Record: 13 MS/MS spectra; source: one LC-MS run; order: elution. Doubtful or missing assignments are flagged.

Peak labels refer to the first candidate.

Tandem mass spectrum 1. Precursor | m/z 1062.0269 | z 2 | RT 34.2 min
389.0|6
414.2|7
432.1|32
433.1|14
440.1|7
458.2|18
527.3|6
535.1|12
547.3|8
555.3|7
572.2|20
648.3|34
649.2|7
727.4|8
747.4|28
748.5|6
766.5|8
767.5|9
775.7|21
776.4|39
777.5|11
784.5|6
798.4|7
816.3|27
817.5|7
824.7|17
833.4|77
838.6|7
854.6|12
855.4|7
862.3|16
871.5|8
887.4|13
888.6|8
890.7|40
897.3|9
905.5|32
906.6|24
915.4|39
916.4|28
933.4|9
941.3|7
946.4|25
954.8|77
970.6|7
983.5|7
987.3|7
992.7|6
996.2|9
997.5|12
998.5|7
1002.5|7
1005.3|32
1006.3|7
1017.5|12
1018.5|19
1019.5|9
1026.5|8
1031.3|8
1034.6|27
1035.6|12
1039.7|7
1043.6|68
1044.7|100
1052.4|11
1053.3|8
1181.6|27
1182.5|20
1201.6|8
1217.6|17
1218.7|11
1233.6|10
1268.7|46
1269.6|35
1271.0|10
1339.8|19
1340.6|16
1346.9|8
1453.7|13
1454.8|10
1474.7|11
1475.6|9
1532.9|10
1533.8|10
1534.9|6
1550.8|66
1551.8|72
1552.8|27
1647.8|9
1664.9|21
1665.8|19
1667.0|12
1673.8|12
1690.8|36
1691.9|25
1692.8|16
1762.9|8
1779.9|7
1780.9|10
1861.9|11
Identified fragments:
  432.1 y4+
  547.3 y5+ +D
  648.3 y6+ +T
  776.4 y7+ +K
  905.5 y8+ +E
  1034.6 y9+ +E
  1181.6 y10+ +F
  1268.7 y11+ +S
  1339.8 y12+ +A
  1453.7 y13+ +N
  727.4 y13++
  1550.8 y14+ +P
  1664.9 y15+ +N
  1779.9 y16+ +D
  890.7 y16++
  954.8 y17++ +K
  1005.3 y18++ +T
  458.2 b4+
  572.2 b5+ +N
  854.6 b8+ +PNA
  1217.6 b11+ +SFE
  1474.7 b13+ +EK
  1690.8 b15+ +TD
  414.2 y4-H2O+
  887.4 y8-H2O+
  1017.5 y9-NH3+
  1647.8 y15-NH3+
  1762.9 y16-NH3+
  555.3 b5-NH3+
  766.5 b7-NH3+
  1673.8 b15-NH3+
  1052.4 p-H2O++
  649.2 y6+ M+1
  777.5 y7+ M+1
  855.4 b8+ M+1
  1035.6 y9+ M+1
  1182.5 y10+ M+1
  1218.7 b11+ M+1
  1269.6 y11+ M+1
  1340.6 y12+ M+1
  1454.8 y13+ M+1
  1475.6 b13+ M+1
  1551.8 y14+ M+1
  1665.8 y15+ M+1
  1691.9 b15+ M+1
Sequence: ITKDNPNASFEEKTDAVSR via the M+1 peak
Match confidence: fairly high, 95%
Calculated mass: 2121.0338 Da | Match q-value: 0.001 | Stretches of unproven order: A16-R19

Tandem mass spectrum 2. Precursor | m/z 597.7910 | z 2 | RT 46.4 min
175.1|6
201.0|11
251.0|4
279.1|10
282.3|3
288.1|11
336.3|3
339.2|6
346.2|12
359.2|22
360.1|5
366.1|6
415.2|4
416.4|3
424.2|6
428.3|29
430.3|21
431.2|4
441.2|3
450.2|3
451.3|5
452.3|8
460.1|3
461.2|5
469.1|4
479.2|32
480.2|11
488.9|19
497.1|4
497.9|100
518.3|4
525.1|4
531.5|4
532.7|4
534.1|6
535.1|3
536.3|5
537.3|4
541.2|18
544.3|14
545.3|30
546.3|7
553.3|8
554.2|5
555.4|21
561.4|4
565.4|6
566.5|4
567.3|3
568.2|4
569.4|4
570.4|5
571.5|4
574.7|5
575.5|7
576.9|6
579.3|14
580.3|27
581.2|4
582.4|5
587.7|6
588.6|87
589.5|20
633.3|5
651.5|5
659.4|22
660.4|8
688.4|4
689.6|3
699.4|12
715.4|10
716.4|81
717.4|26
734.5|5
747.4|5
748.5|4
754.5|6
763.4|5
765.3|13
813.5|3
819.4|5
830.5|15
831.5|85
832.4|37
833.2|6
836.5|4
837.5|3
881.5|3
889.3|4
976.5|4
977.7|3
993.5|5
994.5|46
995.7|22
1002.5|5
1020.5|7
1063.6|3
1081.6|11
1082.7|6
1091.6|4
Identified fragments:
  175.1 y1+ +R
  288.1 y2+ +I
  359.2 y3+ +A
  430.3 y4+ +A
  544.3 y5+ +N
  659.4 y6+ +N(deam)
  716.4 y7+ +G
  831.5 y8+ +D
  994.5 y9+ +Y
  497.9 y9++
  1081.6 y10+ +S
  541.2 y10++
  201.0 b2+ +LS
  479.2 b4+ +YD
  536.3 b5+ +G
  765.3 b7+ +N(deam)N
  1020.5 b10+ +AAI
  699.4 y7-NH3+
  813.5 y8-H2O+
  976.5 y9-H2O+
  488.9 y9-H2O++
  346.2 b3-H2O+
  461.2 b4-H2O+
  518.3 b5-H2O+
  633.3 b6-H2O+
  747.4 b7-H2O+
  819.4 b8-NH3+
  889.3 b9-H2O+
  1002.5 b10-H2O+
  451.3 a4+
  588.6 p-H2O++
  360.1 y3+ M+1
  431.2 y4+ M+1
  480.2 b4+ M+1
  660.4 y6+ M+1
  717.4 y7+ M+1
  832.4 y8+ M+1
  995.7 y9+ M+1
  1082.7 y10+ M+1
Sequence: LSYDGN(deam)NAAIR
Match confidence: low, 60%
Other contenders: LSYDGNN(deam)AAIR (low, 40%)

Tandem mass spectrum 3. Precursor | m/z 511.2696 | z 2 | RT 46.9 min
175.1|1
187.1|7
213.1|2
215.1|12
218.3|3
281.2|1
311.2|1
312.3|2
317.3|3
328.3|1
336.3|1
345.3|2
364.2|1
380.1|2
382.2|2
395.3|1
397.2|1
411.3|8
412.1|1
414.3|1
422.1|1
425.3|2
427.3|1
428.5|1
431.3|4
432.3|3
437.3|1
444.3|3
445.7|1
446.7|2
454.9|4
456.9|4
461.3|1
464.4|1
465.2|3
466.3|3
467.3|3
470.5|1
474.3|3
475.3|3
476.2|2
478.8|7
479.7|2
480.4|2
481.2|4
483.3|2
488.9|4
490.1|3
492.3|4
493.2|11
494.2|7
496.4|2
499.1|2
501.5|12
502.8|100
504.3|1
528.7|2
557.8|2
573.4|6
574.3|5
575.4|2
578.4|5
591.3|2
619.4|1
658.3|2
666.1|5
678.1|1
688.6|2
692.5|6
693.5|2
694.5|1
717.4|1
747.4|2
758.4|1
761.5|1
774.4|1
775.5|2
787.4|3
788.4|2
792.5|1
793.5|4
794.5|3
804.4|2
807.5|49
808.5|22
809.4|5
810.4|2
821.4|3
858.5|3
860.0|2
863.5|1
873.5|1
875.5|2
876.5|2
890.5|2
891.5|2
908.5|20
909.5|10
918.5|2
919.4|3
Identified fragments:
  218.3 y2+ +AK
  317.3 y3+ +V
  431.3 y4+ +N
  578.4 y5+ +F
  692.5 y6+ +N
  807.5 y7+ +D
  908.5 y8+ +T
  215.1 b2+ +IT
  444.3 b4+ +DN
  804.4 b7+ +FNV
  875.5 b8+ +A
  573.4 b5-H2O+
  787.4 b7-NH3+
  858.5 b8-NH3+
  693.5 y6+ M+1
  788.4 b7-NH3+ M+1
  808.5 y7+ M+1
  909.5 y8+ M+1
Sequence: ITDNFNVAK
Match confidence: high, 99%
Calculated mass: 1020.5240 Da | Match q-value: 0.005 | Stretches of unproven order: none

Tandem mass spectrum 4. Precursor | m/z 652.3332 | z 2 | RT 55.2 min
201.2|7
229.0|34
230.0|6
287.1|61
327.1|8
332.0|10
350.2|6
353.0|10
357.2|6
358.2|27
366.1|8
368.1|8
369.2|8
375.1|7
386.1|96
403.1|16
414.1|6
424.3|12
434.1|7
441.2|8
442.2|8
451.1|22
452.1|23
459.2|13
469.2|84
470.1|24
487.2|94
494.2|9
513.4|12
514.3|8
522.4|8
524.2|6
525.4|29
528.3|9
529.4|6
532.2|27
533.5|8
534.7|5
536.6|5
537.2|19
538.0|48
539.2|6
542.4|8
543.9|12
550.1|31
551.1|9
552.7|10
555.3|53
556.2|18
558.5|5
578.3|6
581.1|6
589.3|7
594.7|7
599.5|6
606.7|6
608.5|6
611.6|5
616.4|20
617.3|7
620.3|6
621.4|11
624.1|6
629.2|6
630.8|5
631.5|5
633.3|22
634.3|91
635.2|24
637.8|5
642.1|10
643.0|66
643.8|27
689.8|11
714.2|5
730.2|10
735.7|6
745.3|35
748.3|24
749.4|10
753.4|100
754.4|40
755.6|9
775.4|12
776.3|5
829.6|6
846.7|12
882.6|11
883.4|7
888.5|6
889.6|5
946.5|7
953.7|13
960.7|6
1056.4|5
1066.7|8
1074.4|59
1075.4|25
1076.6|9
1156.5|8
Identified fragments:
  229.0 y2+ +PL
  357.2 y3+ +K
  555.3 y5+ +PT
  753.4 y7+ +PT
  882.6 y8+ +E
  953.7 y9+ +A
  350.2 b3+ +EGY
  550.1 b5+ +AE
  748.3 b7+ +PT
  946.5 b9+ +PT
  1074.4 b10+ +K
  441.2 y4-NH3+
  537.2 y5-H2O+
  1156.5 y11-NH3+
  332.0 b3-H2O+
  403.1 b4-H2O+
  532.2 b5-H2O+
  629.2 b6-H2O+
  730.2 b7-H2O+
  1056.4 b10-H2O+
  643.0 p-H2O++
  551.1 b5+ M+1
  556.2 y5+ M+1
  749.4 b7+ M+1
  754.4 y7+ M+1
  1075.4 b10+ M+1
Sequence: EGYAEPTPTKPL via the M+1 peak
Match confidence: high, 99%
Calculated mass: 1301.6503 Da | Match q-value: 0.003 | Stretches of unproven order: E1-Y3, P6-T7, P8-T9, P11-L12

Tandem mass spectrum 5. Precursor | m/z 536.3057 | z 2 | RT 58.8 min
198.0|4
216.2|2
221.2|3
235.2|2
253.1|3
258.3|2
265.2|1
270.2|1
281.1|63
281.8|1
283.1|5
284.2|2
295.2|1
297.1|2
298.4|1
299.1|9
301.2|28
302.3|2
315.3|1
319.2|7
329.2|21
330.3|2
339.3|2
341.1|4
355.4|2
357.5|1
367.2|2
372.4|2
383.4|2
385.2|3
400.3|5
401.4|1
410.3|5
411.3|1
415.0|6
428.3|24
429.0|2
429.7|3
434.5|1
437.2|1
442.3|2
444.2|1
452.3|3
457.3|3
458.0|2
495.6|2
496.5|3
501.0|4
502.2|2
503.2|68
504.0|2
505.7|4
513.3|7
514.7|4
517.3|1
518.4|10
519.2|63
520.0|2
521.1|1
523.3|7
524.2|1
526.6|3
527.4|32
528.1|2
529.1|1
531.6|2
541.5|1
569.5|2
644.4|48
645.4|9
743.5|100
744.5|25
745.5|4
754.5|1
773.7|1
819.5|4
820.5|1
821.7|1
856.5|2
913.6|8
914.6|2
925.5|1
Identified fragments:
  319.2 y3+ +TAK
  644.4 y6+ +LPD
  743.5 y7+ +V
  856.5 y8+ +I
  913.6 y9+ +G
  457.3 y9++
  216.2 b3+ +ASG
  329.2 b4+ +I
  428.3 b5+ +V
  513.3 y5-H2O+
  198.0 b3-H2O+
  410.3 b5-H2O+
  523.3 b6-H2O+
  400.3 a5+
  301.2 a4+ or y3-H2O+
  527.4 p-H2O++
  411.3 b5-H2O+ M+1
  524.2 b6-H2O+ M+1
  645.4 y6+ M+1
  744.5 y7+ M+1
  914.6 y9+ M+1
Sequence: ASGIVLPDTAK
Match confidence: high, 99%
Calculated mass: 1070.5972 Da | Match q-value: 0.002 | Stretches of unproven order: A1-S2, L6-D8, T9-K11

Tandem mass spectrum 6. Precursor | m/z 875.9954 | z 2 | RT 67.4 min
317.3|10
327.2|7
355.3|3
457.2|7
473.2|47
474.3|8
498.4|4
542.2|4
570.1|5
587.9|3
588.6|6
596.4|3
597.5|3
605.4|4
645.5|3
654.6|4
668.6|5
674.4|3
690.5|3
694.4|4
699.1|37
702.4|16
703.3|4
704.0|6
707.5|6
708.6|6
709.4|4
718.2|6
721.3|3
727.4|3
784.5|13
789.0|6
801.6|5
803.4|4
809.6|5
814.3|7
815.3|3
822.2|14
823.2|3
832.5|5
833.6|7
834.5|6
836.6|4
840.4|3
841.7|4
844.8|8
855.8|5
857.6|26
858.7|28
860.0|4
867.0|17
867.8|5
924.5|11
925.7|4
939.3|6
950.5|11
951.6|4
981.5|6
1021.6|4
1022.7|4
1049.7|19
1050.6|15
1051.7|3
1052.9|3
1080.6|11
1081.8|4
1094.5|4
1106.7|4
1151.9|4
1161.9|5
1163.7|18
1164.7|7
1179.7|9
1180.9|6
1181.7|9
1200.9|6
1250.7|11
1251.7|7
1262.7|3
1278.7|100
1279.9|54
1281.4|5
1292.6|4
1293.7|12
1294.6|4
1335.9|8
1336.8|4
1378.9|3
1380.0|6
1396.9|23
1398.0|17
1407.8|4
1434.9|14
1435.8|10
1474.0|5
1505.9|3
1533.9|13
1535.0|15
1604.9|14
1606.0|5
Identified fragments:
  317.3 y3+ +VAK
  473.2 y5+ +GV
  645.5 y7+ +GN(deam)
  702.4 y8+ +G
  801.6 y9+ +V
  1396.9 y14+
  699.1 y14++
  355.3 b4+
  707.5 b7+ +PVR
  836.6 b8+ +E
  950.5 b9+ +N
  1049.7 b10+ +V
  1106.7 b11+ +G
  1163.7 b12+ +G
  1278.7 b13+ +N(deam)
  1434.9 b15+ +GV
  1533.9 b16+ +V
  1604.9 b17+ +A
  1378.9 y14-H2O+
  690.5 b7-NH3+
  327.2 a4+
  1250.7 a13+
  867.0 p-H2O++
  474.3 y5+ M+1
  703.3 y8+ M+1
  951.6 b9+ M+1
  1050.6 b10+ M+1
  1164.7 b12+ M+1
  1279.9 b13+ M+1
  1398.0 y14+ M+1
  1435.8 b15+ M+1
  1535.0 b16+ M+1
  1606.0 b17+ M+1
Sequence: ALGIPVRENVGGN(deam)GVVAK
Match confidence: high, 99%
Calculated mass: 1749.9737 Da | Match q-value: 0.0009 | Stretches of unproven order: A1-I4, P5-R7, G14-V15

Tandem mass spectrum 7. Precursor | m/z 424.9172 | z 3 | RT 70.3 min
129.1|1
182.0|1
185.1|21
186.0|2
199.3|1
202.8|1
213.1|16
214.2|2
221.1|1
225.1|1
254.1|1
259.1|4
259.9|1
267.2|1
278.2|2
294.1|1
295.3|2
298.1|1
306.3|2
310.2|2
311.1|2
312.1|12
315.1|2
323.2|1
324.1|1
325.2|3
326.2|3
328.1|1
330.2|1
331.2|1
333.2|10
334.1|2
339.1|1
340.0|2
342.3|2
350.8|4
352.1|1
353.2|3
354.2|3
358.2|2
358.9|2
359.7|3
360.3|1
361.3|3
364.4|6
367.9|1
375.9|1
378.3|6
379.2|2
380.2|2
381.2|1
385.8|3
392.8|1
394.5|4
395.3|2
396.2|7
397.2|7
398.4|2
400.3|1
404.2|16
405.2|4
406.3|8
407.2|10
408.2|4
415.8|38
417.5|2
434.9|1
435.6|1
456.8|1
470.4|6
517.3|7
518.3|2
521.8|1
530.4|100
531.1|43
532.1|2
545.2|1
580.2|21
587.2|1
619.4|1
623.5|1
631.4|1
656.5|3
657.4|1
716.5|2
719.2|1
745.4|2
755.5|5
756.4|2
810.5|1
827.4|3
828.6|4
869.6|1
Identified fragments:
  333.2 y3+ +GEK
  404.2 y4+ +A
  517.3 y5+ +L
  530.4 y9++
  580.2 y10++ +V
  213.1 b2+ +IV
  656.5 b5+ +WKE
  755.5 b6+ +V
  378.3 b6++
  470.4 b8++ +LA
  185.1 a2+
  405.2 y4+ M+1
  518.3 y5+ M+1
  657.4 b5+ M+1
  756.4 b6+ M+1
Sequence: IVWKEVLAGEK via the M+1 peak
Match confidence: high, 99%
Calculated mass: 1270.7285 Da | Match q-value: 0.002 | Stretches of unproven order: W3-E5, G9-K11

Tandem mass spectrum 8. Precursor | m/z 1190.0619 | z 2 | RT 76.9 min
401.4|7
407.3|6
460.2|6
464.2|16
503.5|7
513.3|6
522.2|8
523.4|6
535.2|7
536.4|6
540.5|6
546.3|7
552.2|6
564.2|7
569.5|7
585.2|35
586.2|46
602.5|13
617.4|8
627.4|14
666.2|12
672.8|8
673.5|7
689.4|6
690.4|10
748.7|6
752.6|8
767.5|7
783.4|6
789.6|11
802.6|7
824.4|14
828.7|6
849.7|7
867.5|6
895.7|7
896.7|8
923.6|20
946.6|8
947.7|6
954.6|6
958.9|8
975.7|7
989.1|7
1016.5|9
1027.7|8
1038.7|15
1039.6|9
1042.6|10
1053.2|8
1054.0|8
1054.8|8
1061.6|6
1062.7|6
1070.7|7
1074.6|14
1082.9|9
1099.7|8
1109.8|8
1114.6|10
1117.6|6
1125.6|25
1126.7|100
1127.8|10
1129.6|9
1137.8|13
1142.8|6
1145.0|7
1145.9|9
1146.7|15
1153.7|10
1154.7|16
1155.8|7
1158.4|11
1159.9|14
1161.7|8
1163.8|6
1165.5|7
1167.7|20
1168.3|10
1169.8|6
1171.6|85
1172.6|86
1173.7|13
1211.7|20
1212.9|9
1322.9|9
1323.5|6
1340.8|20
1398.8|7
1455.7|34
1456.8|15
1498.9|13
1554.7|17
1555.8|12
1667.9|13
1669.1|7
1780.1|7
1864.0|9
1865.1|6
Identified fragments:
  1114.6 y10+
  1211.7 y11+ +P
  1340.8 y12+ +E
  1455.7 y13+ +D
  1667.9 y15+ +LV
  1053.2 y19++
  824.4 b7+
  923.6 b8+ +V
  1038.7 b9+ +D
  1167.7 b10+ +E
  1498.9 b13+ +PYA
  1864.0 b16+ +YSD
  895.7 a8+
  1039.6 b9+ M+1
  1212.9 y11+ M+1
  1456.8 y13+ M+1
  1865.1 b16+ M+1
Sequence: WSTAHQLVDEPYAYSDGTPIK via the M+1 peak
Match confidence: medium, 75%
Other contenders: other (very low, 25%)

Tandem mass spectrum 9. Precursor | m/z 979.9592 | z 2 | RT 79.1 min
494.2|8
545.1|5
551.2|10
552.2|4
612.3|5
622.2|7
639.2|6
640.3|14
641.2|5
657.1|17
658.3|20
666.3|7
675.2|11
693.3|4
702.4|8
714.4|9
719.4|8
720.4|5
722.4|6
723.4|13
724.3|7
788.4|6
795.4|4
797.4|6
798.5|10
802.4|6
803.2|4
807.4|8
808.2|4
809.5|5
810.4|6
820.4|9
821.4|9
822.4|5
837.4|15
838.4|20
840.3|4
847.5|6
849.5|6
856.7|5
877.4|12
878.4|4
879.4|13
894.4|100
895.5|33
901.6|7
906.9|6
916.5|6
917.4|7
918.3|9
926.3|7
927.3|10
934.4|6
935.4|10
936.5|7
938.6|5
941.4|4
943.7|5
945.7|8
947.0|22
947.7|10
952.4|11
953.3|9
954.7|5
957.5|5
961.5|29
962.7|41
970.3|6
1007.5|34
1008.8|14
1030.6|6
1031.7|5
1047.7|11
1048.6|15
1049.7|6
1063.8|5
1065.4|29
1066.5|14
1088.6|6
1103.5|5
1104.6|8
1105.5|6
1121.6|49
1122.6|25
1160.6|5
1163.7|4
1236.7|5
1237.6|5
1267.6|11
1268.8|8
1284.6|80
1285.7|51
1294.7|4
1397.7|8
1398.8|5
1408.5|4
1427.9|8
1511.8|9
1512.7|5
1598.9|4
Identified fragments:
  494.2 y4+
  551.2 y5+ +G
  666.3 y6+ +N(deam)
  723.4 y7+ +G
  837.4 y8+ +N
  894.4 y9+ +G
  1007.5 y10+ +L
  1121.6 y11+ +N
  1284.6 y12+ +Y
  1397.7 y13+ +I
  1511.8 y14+ +N
  1598.9 y15+ +S
  675.2 b7+
  838.4 b8+ +Y
  952.4 b9+ +N
  1065.4 b10+ +L
  1122.6 b11+ +G
  1236.7 b12+ +N
  1408.5 b14+ +GN(deam)
  877.4 y9-NH3+
  1103.5 y11-H2O+
  1267.6 y12-NH3+
  545.1 b6-NH3+
  658.3 b7-NH3+
  821.4 b8-NH3+
  934.4 b9-H2O+
  935.4 b9-NH3+
  1048.6 b10-NH3+
  810.4 a8+
  820.4 b8-H2O+ or y8-NH3+
  1104.6 b11-H2O+ or y11-NH3+
  552.2 y5+ M+1
  724.3 y7+ M+1
  822.4 b8-NH3+ M+1
  878.4 y9-NH3+ M+1
  895.5 y9+ M+1
  1049.7 b10-NH3+ M+1
  1066.5 b10+ M+1
  1237.6 b12+ M+1
  1285.7 y12+ M+1
  1398.8 y13+ M+1
  1512.7 y14+ M+1
Sequence: SGSESNIYNLGNGN(deam)GFTVK
Match confidence: fairly high, 85%
Other contenders: SGSESNIYNLGN(deam)GNGFTVK (very low, 10%)
Calculated mass: 1957.9017 Da | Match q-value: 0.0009 | Stretches of unproven order: S1-E4, F16-K19

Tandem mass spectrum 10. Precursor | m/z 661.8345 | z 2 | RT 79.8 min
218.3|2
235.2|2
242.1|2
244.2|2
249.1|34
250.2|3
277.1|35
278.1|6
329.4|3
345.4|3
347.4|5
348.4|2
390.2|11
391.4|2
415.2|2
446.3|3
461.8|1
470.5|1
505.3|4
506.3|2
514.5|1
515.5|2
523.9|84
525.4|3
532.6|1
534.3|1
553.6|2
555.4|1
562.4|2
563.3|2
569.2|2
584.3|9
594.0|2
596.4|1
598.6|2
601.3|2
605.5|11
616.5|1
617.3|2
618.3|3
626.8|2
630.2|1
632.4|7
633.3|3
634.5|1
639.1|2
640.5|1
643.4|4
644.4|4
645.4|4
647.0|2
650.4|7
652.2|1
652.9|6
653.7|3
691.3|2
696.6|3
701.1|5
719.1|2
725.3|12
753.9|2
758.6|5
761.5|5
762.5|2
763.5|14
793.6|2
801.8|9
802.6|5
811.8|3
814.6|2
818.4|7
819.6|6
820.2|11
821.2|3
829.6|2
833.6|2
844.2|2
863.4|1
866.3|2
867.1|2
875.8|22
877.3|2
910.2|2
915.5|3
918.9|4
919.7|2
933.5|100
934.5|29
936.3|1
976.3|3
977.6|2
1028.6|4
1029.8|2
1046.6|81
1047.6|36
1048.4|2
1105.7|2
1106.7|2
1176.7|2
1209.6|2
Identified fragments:
  347.4 y3+ +EAK
  446.3 y4+ +V
  632.4 y5+ +W
  761.5 y6+ +E
  818.4 y7+ +G
  933.5 y8+ +N(deam)
  1046.6 y9+ +I
  523.9 y9++
  605.5 y10++ +Y
  277.1 b2+ +LY
  390.2 b3+ +I
  505.3 b4+ +N(deam)
  691.3 b6+ +GE
  1105.7 b9+ +WVE
  915.5 y8-H2O+
  1028.6 y9-H2O+
  249.1 a2+
  652.9 p-H2O++
  391.4 b3+ M+1
  506.3 b4+ M+1
  633.3 y5+ M+1
  762.5 y6+ M+1
  934.5 y8+ M+1
  1047.6 y9+ M+1
  1106.7 b9+ M+1
Sequence: LYIN(deam)GEWVEAK
Match confidence: high, 99%
Calculated mass: 1321.6554 Da | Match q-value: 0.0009 | Stretches of unproven order: A10-K11

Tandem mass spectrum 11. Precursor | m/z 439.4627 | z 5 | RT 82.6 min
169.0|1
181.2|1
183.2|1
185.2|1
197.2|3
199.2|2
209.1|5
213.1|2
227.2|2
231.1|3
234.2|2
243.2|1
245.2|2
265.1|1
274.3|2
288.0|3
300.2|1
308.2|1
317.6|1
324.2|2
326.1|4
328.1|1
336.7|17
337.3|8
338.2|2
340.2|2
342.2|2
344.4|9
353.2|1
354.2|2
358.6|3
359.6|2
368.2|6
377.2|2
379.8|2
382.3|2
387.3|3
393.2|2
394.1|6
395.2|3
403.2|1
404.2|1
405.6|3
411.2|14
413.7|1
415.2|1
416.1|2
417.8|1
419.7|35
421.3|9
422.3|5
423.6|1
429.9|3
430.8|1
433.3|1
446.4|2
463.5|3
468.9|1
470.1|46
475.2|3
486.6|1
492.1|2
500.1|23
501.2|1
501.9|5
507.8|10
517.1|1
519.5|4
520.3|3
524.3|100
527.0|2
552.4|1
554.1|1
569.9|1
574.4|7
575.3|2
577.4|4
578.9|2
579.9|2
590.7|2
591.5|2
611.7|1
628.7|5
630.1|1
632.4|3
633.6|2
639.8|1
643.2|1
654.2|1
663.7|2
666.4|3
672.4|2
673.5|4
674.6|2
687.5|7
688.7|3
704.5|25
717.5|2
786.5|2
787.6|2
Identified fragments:
  446.4 y4+
  336.7 y6++ +PE
  197.2 b2+ +VP
  673.5 b6+
  507.8 b14+++ or y14+++
  674.6 b6+ M+1
Sequence: VPLIIHIPGVTDKHPEVISK via the M+1 peak
Match confidence: fairly high, 90%
Calculated mass: 2191.2729 Da | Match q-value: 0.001 | Stretches of unproven order: V1-P2, L3-H6, I7-H14, P15-E16, V17-K20

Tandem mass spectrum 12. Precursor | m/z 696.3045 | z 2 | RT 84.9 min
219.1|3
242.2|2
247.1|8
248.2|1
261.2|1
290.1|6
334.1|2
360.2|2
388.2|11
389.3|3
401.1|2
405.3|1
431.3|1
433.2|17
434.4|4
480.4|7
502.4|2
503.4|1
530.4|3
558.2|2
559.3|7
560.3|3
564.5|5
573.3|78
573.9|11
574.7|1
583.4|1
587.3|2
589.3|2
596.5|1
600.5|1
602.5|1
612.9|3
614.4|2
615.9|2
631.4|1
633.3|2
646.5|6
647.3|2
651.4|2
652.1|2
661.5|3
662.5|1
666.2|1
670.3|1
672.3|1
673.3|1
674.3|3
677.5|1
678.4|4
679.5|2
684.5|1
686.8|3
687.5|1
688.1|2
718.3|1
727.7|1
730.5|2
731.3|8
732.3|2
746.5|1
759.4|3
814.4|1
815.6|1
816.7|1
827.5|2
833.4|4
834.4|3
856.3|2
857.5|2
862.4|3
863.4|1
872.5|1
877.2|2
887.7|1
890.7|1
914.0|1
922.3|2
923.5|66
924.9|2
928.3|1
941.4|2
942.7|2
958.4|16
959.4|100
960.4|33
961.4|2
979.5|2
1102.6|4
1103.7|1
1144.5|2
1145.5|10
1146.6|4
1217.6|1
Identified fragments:
  290.1 y2+ +DR
  559.3 y5+ +GPN(deam)
  674.3 y6+ +D
  731.3 y7+ +G
  959.4 y9+ +PM
  480.4 y9++
  1145.5 y10+ +W
  573.3 y10++
  247.1 b2+ +VF
  433.2 b3+ +W
  530.4 b4+ +P
  661.5 b5+ +M
  833.4 b7+ +GD
  1102.6 b10+ +GPN(deam)
  388.2 y3-NH3+
  941.4 y9-H2O+
  219.1 a2+
  633.3 a5+
  389.3 y3-NH3+ M+1
  434.4 b3+ M+1
  560.3 y5+ M+1
  662.5 b5+ M+1
  732.3 y7+ M+1
  834.4 b7+ M+1
  960.4 y9+ M+1
  1103.7 b10+ M+1
  1146.6 y10+ M+1
Sequence: VFWPMGDGPN(deam)DR
Match confidence: high, 99%
Calculated mass: 1390.5976 Da | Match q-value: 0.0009 | Stretches of unproven order: V1-F2, G8-N10, D11-R12

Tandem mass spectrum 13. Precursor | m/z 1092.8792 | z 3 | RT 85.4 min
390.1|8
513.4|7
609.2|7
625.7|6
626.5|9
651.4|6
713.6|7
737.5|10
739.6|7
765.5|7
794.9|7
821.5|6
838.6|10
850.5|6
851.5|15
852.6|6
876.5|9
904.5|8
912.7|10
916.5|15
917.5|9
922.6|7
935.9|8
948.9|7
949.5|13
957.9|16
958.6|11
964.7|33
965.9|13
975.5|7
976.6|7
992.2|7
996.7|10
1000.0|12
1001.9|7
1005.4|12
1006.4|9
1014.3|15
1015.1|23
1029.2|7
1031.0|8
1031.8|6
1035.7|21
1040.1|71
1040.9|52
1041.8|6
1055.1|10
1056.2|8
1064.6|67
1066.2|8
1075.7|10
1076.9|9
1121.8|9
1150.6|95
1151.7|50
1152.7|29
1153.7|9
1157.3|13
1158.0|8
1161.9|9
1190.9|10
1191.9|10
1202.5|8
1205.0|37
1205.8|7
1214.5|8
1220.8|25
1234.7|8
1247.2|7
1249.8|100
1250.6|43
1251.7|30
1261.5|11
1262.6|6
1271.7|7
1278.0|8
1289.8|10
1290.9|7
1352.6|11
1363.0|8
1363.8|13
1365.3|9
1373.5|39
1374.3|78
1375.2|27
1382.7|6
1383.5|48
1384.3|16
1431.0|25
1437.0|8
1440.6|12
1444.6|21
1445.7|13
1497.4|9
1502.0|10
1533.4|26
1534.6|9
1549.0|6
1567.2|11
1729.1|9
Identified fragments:
  390.1 y3+ +DQK
  737.5 y6+ +YAI
  851.5 y7+ +N
  964.7 y8+ +I
  1035.7 y9+ +A
  1249.8 y11+ +VN(deam)
  625.7 y11++
  1363.0 y12+ +I
  1549.0 y13+ +W
  1382.7 y25++
  1440.6 y26++ +D
  1497.4 y27++ +N
  513.4 b5+
  838.6 b8+ +PNN
  1437.0 b15+
  1729.1 b17+ +YE
  1121.8 b21++
  1157.3 b22++ +A
  1352.6 b25++ +INY
  1444.6 b27++ +AI
  1502.0 b28++ +D
  821.5 b8-NH3+
  975.5 b10-NH3+
  1234.7 b13-NH3+
  1150.6 y10+ or b12+
  852.6 y7+ M+1
  965.9 y8+ M+1
Sequence: VLANDPNNPGSATGKYEWIVN(deam)AINYAIDQK
Match confidence: high, 98%
Calculated mass: 3275.6099 Da | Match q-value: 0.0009 | Stretches of unproven order: V1-A3, P6-N8, P9-K15, Y16-E17, V20-N21, A26-I27, Q29-K30

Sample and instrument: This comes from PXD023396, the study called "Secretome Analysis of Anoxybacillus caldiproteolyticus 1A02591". Sample: Thermaerobacillus caldiproteolyticus. Experimental condition: strain: 1A02591; material: culture supernatant (secretome); medium: casein medium (0.3% casein, 0.2% yeast extract, artificial seawater, pH 7.5); time: 12 h growth at 55°C; extract: TCA/acetone precipitated proteins, trypsin digest; genome: JAEILW000000000. The digestion used trypsin. MS instrument: LTQ Orbitrap Elite | fragmentation: CID. Fragment tolerance: 0.5 m/z.